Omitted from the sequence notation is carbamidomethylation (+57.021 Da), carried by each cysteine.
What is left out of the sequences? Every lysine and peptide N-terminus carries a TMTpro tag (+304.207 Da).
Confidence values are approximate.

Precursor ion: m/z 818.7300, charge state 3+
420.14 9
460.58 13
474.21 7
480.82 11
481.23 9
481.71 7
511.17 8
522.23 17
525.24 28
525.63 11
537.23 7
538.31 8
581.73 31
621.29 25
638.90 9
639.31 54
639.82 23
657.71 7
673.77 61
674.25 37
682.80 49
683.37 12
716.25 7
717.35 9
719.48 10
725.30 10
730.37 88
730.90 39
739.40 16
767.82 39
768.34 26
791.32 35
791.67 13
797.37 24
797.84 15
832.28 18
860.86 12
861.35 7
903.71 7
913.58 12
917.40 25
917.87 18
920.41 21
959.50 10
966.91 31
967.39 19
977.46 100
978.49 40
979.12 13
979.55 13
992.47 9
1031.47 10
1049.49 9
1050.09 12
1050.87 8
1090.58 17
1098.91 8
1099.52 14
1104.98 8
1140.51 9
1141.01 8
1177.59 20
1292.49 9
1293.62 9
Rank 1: DAYHEELDSIGEGLVEM[Oxidation]AR
Probability: 99%
Mods: oxidation on M17
Chemical formula: C98[13C]7H165N25[15N]2O38S
Monoisotopic mass: 2453.1705 Da
Error: -1.0 ppm
Explained intensity: 63%
Order not fixed by the main ion series: A2-E6, G11-G13, E16-M17
Fragment ions:
420.14 9 b1
460.58 13 none
474.21 7 b2-NH3
480.82 11 none
481.23 9 none
481.71 7 none
511.17 8 none
522.23 17 y4
525.24 28 b6(2+)
525.63 11 none
537.23 7 none
538.31 8 none
581.73 31 b7(2+)
621.29 25 y5
638.90 9 none
639.31 54 b8(2+)
639.82 23 none
657.71 7 none
673.77 61 b9-H2O(2+)
674.25 37 none
682.80 49 b9(2+)
683.37 12 none
716.25 7 y6-H2O
717.35 9 y6-NH3
719.48 10 none
725.30 10 none
730.37 88 b10-H2O(2+)
730.90 39 none
739.40 16 b10(2+)
767.82 39 y14(2+) or b11(2+)
768.34 26 none
791.32 35 y7 or b4
791.67 13 none
797.37 24 none
797.84 15 none
832.28 18 y15(2+) or b12(2+)
860.86 12 b13(2+)
861.35 7 none
903.71 7 none
913.58 12 none
917.40 25 b14(2+)
917.87 18 none
920.41 21 y8 or b5
959.50 10 none
966.91 31 b15(2+)
967.39 19 none
977.46 100 y9
978.49 40 y9 iso1
979.12 13 none
979.55 13 none
992.47 9 none
1031.47 10 b6-H2O or b16(2+)
1049.49 9 b6
1050.09 12 none
1050.87 8 none
1090.58 17 y10
1098.91 8 none
1099.52 14 none
1104.98 8 b17(2+)
1140.51 9 b18(2+)
1141.01 8 none
1177.59 20 y11
1292.49 9 y12
1293.62 9 none

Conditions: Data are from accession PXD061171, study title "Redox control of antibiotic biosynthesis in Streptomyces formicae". The sample originates from Streptomyces formicae. Sample details: material: whole-cell biomass; medium: SFM agar; time: 5 days growth. Proteolytic enzyme: trypsin. Fragmentation by CID; spectra measured on Orbitrap Eclipse. Fragments were measured at unit resolution, so match them within 0.5 m/z.